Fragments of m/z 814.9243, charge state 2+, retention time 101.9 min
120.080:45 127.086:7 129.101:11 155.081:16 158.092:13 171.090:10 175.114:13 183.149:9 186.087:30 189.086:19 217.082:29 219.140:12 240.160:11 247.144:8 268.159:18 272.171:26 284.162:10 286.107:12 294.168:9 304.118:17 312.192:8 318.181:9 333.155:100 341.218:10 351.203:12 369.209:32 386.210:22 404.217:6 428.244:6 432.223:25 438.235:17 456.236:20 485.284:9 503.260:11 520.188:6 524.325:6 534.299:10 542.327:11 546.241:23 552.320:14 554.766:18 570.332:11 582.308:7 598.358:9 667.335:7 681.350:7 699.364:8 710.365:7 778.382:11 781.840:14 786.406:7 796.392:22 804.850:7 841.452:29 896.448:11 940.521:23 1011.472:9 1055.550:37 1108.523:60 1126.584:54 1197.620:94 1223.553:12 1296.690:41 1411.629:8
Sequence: NAFVAADVNEIVNPR
Match confidence: 99%
Modified residues: none | Calculated monoisotopic mass: 1627.8318 Da | Precursor mass error: +1.4 ppm | Bonds covered: 10 of 14 | Source protein: VWFA domain-containing protein (HPBE_LOCUS5306, A0A3P8AHZ4) | Order not fixed by the main ion series: N1-A2, N9-I11, P14-R15
Peak assignments:
  333.16 b3
  1197.62 y11
  1126.58 y10
  120.08 imm(F)
  1296.69 y12
  1055.55 y9
  186.09 b2
  841.45 y7
  272.17 y2
  432.22 b4
  940.52 y8
  386.21 y3
  158.09 a2
  503.26 b5
  485.28 y4
  318.18 AFV internal
  247.14 FV internal

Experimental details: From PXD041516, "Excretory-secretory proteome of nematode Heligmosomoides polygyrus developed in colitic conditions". Organism of origin: Heligmosomoides polygyrus bakeri. Recorded for this sample: material: excretory-secretory products; time: L4 stage (6 days post infection). Proteolysis was carried out with trypsin. Acquired on LTQ Orbitrap Elite.